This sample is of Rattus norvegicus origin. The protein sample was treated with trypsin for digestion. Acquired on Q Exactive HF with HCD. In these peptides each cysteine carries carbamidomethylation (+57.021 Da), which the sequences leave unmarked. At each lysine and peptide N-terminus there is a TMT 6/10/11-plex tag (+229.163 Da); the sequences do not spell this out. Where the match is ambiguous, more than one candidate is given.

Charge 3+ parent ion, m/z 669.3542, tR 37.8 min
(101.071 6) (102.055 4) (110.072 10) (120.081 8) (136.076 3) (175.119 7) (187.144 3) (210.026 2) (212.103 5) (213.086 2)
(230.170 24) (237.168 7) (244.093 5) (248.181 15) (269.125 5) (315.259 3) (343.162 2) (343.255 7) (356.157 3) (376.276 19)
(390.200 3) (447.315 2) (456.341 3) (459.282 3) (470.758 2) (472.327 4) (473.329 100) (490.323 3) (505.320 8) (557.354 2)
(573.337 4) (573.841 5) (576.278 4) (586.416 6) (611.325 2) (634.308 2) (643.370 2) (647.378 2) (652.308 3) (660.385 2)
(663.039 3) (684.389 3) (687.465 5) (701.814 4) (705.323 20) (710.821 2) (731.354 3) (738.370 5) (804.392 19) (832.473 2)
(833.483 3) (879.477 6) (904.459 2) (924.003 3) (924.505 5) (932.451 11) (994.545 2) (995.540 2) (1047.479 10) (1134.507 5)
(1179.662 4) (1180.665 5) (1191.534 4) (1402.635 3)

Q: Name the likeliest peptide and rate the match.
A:
  CWEVQDSGQTIPK [99%]

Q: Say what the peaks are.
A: 473.329 [y2] | 230.170 [tag ion] | 705.323 [b3] | 376.276 [y1] | 804.392 [b4] | 932.451 [b5] | 1047.479 [b6] | 237.168 [y2^2] | 586.416 [y3] | 101.071 [immonium Q] | 244.093 [internal QD] | 687.465 [y4] | 1134.507 [b7] | 1191.534 [b8] | 576.278 [b2] | 102.055 [immonium E] | 1402.635 [b10-H2O] | 390.200 [b1] | 904.459 [a5] | 343.162 [internal VQD]

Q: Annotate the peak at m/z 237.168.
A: The peak at m/z 237.168 is the ion y2^2, which here means the last 2 residues (PK), charge 2+.

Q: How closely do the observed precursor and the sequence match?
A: The expected m/z is 669.3521, making the error +3.1 ppm.

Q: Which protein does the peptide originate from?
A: mRNA export factor (Rae1, Q3SWS8), residues 68 to 80.

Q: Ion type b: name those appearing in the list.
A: b1, b2, b3, b4, b5, b6, b7 and b8.